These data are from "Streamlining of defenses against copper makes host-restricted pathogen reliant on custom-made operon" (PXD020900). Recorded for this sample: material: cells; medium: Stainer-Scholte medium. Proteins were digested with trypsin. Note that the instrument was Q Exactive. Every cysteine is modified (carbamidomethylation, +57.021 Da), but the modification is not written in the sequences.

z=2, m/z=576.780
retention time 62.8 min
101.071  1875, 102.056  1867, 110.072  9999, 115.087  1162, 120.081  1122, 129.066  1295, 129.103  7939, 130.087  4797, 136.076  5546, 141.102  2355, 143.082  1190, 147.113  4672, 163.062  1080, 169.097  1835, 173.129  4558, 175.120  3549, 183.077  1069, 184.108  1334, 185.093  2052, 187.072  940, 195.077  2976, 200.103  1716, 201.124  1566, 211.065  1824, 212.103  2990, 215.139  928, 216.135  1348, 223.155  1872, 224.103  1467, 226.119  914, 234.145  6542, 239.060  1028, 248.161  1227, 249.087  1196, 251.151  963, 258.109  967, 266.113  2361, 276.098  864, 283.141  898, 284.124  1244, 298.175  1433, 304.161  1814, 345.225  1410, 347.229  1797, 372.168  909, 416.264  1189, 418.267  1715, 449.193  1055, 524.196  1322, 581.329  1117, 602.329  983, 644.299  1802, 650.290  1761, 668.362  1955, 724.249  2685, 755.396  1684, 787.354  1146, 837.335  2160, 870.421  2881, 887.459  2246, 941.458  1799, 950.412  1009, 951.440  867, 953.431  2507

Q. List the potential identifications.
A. NPAN[+0.9840]SSYAISK
Reliability: confident
Runners-up: none close

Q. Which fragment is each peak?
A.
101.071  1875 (unassigned), 102.056  1867 (unassigned), 110.072  9999 (unassigned), 115.087  1162 (unassigned), 120.081  1122 (unassigned), 129.066  1295 (unassigned), 129.103  7939 (y1-H2O), 130.087  4797 (y1-NH3), 136.076  5546 (imm Y), 141.102  2355 (unassigned), 143.082  1190 (unassigned), 147.113  4672 (y1), 163.062  1080 (unassigned), 169.097  1835 (unassigned), 173.129  4558 (unassigned), 175.120  3549 (unassigned), 183.077  1069 (unassigned), 184.108  1334 (a2), 185.093  2052 (unassigned), 187.072  940 (unassigned), 195.077  2976 (b2-NH3), 200.103  1716 (unassigned), 201.124  1566 (unassigned), 211.065  1824 (unassigned), 212.103  2990 (b2), 215.139  928 (unassigned), 216.135  1348 (y2-H2O), 223.155  1872 (unassigned), 224.103  1467 (unassigned), 226.119  914 (unassigned), 234.145  6542 (y2), 239.060  1028 (unassigned), 248.161  1227 (unassigned), 249.087  1196 (unassigned), 251.151  963 (unassigned), 258.109  967 (unassigned), 266.113  2361 (b3-NH3), 276.098  864 (unassigned), 283.141  898 (b3), 284.124  1244 (int(PAN[+0.9840])), 298.175  1433 (unassigned), 304.161  1814 (unassigned), 345.225  1410 (unassigned), 347.229  1797 (y3), 372.168  909 (unassigned), 416.264  1189 (unassigned), 418.267  1715 (y4), 449.193  1055 (unassigned), 524.196  1322 (unassigned), 581.329  1117 (y5), 602.329  983 (unassigned), 644.299  1802 (unassigned), 650.290  1761 (unassigned), 668.362  1955 (y6), 724.249  2685 (unassigned), 755.396  1684 (y7), 787.354  1146 (unassigned), 837.335  2160 (unassigned), 870.421  2881 (y8), 887.459  2246 (unassigned), 941.458  1799 (y9), 950.412  1009 (unassigned), 951.440  867 (unassigned), 953.431  2507 (unassigned)

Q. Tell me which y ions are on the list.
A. y1, y2, y3, y4, y5, y6, y7, y8 and y9.

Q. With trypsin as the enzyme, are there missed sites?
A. The peptide contains none.